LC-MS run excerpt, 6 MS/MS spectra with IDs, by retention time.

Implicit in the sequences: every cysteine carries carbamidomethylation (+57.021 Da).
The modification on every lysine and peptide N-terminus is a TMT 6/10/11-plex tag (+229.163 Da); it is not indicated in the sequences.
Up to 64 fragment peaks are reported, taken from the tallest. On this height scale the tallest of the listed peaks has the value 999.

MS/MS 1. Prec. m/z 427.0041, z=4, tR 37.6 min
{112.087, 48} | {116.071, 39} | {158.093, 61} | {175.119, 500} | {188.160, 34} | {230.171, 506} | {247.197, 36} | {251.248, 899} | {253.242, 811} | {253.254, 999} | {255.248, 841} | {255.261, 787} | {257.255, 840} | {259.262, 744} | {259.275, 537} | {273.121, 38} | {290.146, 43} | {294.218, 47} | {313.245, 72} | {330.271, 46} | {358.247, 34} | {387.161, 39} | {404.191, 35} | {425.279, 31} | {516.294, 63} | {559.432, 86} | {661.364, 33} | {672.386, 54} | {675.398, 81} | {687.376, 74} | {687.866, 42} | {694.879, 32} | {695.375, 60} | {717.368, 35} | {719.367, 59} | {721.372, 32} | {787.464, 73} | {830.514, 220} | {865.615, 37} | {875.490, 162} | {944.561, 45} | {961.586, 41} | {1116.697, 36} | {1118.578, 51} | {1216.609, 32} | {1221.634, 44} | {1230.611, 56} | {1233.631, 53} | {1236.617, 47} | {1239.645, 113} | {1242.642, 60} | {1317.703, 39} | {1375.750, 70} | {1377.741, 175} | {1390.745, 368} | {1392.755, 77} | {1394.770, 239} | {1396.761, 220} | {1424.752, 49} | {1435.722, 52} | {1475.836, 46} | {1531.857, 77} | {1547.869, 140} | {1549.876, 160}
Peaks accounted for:
y1: 175.119
y2: 290.146
y3: 404.191
y5: 875.490
y7: 1118.578
b1++: 294.218
b2++: 358.247
b3: 830.514
b4: 944.561
y1-NH3: 158.093
y2-NH3: 273.121
y3-NH3: 387.161
a1: 559.432
R-NH3 immonium: 112.087
tag ion: 230.171
Matches:
1) KQDNKNDR: 0.90

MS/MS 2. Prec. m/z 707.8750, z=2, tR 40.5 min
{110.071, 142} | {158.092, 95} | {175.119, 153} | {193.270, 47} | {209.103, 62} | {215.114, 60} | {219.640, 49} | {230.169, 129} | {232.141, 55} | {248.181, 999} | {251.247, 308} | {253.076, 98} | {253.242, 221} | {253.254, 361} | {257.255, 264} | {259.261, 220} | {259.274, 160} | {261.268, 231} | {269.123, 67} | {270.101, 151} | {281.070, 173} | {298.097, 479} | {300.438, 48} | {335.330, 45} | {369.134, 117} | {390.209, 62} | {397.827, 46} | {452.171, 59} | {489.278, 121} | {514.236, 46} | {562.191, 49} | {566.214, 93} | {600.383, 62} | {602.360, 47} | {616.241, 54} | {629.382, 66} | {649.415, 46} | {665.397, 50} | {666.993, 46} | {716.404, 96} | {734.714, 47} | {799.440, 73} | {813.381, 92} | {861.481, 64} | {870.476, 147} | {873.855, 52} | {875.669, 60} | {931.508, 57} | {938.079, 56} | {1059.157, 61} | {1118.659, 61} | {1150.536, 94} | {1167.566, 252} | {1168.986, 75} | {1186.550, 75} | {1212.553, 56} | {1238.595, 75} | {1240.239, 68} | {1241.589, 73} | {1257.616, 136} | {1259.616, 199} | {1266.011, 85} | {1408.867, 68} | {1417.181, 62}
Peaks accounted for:
y1: 175.119
y2: 232.141
y4: 390.209
y5: 489.278
y6: 602.360
y7: 716.404
b5: 813.381
y1-NH3: 158.092
y2-NH3: 215.114
y8-H2O: 799.440
y9-H2O: 870.476
H immonium: 110.071
tag ion: 230.169
Matches:
1) CHATNIVGTGR: 0.90

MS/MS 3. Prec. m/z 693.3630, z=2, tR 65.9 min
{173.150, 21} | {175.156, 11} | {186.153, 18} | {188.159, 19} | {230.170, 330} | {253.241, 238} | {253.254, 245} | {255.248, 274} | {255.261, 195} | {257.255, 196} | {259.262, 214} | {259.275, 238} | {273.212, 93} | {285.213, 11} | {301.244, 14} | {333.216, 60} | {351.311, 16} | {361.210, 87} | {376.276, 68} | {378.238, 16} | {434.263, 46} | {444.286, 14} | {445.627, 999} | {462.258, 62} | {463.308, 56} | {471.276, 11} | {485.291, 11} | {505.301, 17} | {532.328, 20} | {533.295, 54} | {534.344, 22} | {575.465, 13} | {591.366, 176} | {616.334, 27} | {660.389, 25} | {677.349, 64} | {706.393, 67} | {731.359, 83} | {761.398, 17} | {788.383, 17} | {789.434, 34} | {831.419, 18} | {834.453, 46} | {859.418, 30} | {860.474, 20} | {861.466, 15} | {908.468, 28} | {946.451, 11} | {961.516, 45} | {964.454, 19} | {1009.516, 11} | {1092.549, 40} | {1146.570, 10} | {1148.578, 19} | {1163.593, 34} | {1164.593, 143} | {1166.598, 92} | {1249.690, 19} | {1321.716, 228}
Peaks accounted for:
y1: 376.276
y2: 463.308
y3: 534.344
y4: 591.366
y5: 706.393
b1: 361.210
b2: 462.258
b3: 533.295
y6-CH4SO: 789.434
y8-CH4SO: 961.516
b4-CH4SO: 616.334
b5-CH4SO: 731.359
b6-CH4SO: 788.383
b7-CH4SO: 859.418
b8-CH4SO: 946.451
a1: 333.216
a2: 434.263
a3: 505.301
tag ion: 230.170
Matches:
1) MTAM[+15.9949]DGASK: 0.90

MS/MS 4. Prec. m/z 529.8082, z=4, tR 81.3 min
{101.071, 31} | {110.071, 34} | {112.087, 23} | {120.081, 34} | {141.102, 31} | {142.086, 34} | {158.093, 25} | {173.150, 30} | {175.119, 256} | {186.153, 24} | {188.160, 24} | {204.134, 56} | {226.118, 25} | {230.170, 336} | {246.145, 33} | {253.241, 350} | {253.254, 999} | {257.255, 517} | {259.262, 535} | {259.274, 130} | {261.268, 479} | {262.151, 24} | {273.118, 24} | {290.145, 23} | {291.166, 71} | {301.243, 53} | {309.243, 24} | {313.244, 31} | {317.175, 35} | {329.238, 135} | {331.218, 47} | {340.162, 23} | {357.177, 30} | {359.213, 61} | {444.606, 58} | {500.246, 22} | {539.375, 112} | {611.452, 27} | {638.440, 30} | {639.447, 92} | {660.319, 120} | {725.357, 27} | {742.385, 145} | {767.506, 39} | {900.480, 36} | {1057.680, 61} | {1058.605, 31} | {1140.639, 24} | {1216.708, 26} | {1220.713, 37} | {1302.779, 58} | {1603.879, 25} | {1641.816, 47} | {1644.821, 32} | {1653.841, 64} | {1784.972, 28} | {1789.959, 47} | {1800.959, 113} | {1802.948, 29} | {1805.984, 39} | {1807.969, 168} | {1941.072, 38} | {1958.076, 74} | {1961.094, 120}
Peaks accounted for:
y1: 175.119
y2: 290.145
y6: 742.385
b1: 359.213
b3: 660.319
y1-NH3: 158.093
y2-NH3: 273.118
y4-NH3: 500.246
y6-NH3: 725.357
a1: 331.218
parent++: 1058.605
Q immonium: 101.071
R-NH3 immonium: 112.087
tag ion: 230.170
Matches:
1) EWDKKPQNLDR: 0.90

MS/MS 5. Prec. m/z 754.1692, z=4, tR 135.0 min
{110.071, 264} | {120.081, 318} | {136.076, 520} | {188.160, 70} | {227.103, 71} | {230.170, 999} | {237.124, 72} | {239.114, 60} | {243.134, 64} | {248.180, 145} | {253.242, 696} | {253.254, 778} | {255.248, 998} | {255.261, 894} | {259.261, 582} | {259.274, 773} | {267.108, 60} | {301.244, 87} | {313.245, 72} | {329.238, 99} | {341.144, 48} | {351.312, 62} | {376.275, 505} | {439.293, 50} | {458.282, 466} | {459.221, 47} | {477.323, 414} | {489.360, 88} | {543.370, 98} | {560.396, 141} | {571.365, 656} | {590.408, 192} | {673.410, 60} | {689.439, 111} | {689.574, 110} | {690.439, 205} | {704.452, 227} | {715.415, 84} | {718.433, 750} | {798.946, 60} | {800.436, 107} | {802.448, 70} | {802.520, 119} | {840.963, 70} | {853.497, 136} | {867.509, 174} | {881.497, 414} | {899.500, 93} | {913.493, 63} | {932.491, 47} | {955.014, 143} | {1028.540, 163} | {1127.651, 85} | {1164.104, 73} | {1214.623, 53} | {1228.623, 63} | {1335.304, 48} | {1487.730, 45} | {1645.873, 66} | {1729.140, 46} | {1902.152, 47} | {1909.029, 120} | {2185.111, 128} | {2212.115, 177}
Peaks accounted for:
y1: 376.275
y2: 477.323
y3: 590.408
y4: 704.452
y5: 867.509
b1: 329.238
b2: 458.282
b3: 571.365
b4: 718.433
b5: 881.497
b10++: 840.963
b12: 1909.029
b12++: 955.014
a1: 301.244
a3: 543.370
a4: 690.439
a5: 853.497
int SEKV: 673.410
int EKVE: 715.415
int PESEK: 800.436
int PESEKV: 899.500
H immonium: 110.071
F immonium: 120.081
Y immonium: 136.076
tag ion: 230.170
Matches:
1) VELFYPESEKVEHTYNLTK: 0.99

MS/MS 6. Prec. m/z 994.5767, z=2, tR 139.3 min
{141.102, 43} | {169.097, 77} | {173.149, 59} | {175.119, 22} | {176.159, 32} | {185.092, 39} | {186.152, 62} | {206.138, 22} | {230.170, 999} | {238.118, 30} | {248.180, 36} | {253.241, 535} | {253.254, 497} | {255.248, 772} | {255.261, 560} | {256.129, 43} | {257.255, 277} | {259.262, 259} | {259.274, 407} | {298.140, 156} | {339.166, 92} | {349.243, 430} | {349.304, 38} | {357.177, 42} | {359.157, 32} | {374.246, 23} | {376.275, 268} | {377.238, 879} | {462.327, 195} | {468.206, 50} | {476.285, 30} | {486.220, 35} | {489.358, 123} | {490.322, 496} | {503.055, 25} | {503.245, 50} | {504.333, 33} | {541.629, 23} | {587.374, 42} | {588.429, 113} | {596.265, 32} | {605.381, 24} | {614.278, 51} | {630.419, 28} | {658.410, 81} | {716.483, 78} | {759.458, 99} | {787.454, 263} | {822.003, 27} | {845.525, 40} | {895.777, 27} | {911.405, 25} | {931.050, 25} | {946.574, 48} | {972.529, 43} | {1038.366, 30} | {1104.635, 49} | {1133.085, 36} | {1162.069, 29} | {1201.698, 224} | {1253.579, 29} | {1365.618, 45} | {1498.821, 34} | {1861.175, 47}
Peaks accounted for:
y1: 376.275
y2: 489.358
y3: 588.429
y4: 716.483
y5: 845.525
y6: 946.574
y8: 1104.635
y9: 1201.698
y12: 1498.821
b1: 377.238
b2: 490.322
b3: 587.374
b4: 658.410
b5: 787.454
a1: 349.243
a2: 462.327
a4: 630.419
a5: 759.458
int PSA-H2O: 238.118
int PSA: 256.129
int PAE: 298.140
int EQV-H2O: 339.166
int EQV: 357.177
int TEQ: 359.157
int PSATE: 486.220
int PSATEQ: 614.278
tag ion: 230.170
Matches:
1) FLPAEPSATEQVLK: 0.99

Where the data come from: The sample comes from Mytilus galloprovincialis. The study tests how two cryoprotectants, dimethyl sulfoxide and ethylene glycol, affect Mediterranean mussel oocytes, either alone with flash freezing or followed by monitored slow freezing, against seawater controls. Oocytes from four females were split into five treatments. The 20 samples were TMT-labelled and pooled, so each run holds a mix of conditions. Sample details: material: oocytes; multiplexed conditions: seawater control, DMSO 1.5 M, ethylene glycol 1.5 M, each cryoprotectant with flash freezing or monitored slow freezing; fraction: 5. Digestion: trypsin. Spectrometer: LTQ Orbitrap Elite.